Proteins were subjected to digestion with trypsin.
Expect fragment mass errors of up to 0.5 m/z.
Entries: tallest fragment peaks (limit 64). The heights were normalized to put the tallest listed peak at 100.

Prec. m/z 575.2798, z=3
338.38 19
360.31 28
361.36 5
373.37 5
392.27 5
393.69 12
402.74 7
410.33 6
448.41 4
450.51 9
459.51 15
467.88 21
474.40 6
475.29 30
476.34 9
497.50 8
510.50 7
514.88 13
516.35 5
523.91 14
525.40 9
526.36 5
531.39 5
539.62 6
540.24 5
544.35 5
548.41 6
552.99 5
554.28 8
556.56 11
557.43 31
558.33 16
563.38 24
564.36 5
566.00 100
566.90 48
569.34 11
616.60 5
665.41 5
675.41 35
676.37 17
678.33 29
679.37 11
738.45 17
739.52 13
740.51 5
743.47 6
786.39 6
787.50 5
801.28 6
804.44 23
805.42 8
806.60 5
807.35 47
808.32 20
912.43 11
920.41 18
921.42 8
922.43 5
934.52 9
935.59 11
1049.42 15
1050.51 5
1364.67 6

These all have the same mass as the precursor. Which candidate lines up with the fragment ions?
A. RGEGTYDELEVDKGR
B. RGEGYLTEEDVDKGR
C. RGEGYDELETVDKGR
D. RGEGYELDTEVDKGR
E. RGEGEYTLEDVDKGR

C, i.e. RGEGYDELETVDKGR.

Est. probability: 99%
Fragment matches: {"y3": 360.31, "y4": 475.29, "y6": 675.41, "y6++": 338.38, "y7": 804.44, "y7++": 402.74, "y8++": 459.51, "y9++": 523.91, "b5": 563.38, "b6": 678.33, "b7": 807.35, "b8": 920.41, "b9": 1049.42, "b9++": 525.40, "y7-H2O": 786.39, "y7-H2O++": 393.69, "y8-H2O++": 450.51, "y9-H2O++": 514.88, "b9-H2O++": 516.35, "prec-H2O+++": 569.34, "y3 13C": 361.36, "y4 13C": 476.34, "b5 13C": 564.36, "y6 13C": 676.37, "b6 13C": 679.37, "y7 13C": 805.42, "b7 13C": 808.32, "b8 13C": 921.42, "b9 13C": 1050.51}